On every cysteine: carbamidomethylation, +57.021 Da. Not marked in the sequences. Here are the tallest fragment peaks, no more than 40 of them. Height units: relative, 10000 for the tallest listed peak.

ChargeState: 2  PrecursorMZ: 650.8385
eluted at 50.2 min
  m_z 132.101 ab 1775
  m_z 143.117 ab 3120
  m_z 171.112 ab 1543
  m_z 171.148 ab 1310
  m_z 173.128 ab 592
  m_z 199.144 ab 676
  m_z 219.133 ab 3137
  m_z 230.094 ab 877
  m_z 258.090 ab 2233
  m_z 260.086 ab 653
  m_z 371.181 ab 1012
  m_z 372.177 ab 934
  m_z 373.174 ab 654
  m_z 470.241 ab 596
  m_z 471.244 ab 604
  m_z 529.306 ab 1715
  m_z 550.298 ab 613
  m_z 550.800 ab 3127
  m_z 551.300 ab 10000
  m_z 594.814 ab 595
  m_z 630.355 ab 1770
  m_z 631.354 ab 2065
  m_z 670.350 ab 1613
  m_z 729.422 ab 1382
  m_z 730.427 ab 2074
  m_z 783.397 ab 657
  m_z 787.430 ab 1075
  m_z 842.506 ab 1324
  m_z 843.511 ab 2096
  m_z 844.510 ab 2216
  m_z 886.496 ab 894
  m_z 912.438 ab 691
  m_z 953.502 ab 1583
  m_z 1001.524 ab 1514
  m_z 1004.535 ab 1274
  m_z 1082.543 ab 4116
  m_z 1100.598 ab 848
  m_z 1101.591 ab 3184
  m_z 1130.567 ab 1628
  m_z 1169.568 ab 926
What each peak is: 132.101 -> y1; 143.117 -> a2; 171.112 -> b2; 219.133 -> y2; 670.350 -> b6; 787.430 -> y7; 886.496 -> y8; 953.502 -> b9; 1001.524 -> y9; 1082.543 -> b10; 1130.567 -> y10; 1169.568 -> b11
First choice: GLEDVRPSVESL
Conf.: 99%
PTMs: none; Molecular formula: C55H93N15O21; Theoretical neutral mass: 1299.6670 Da; Mass error: -3.5 ppm; Explained intensity: 33%; Backbone bonds with an ion: 8 of 11; Source protein: Paxillin (PXN, P49023); Species: Homo sapiens; Residues the ladder does not order: G1-L2, P7-V9

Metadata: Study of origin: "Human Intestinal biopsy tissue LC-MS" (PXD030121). This sample is of Homo sapiens origin. Experimental condition: material: colon biopsy tissue; clinical group: severe ulcerative colitis; treatment: none (no infliximab history). Digestion of the proteins employed trypsin. Mass spectrometer: Orbitrap Exploris 480. Fragmentation method: HCD.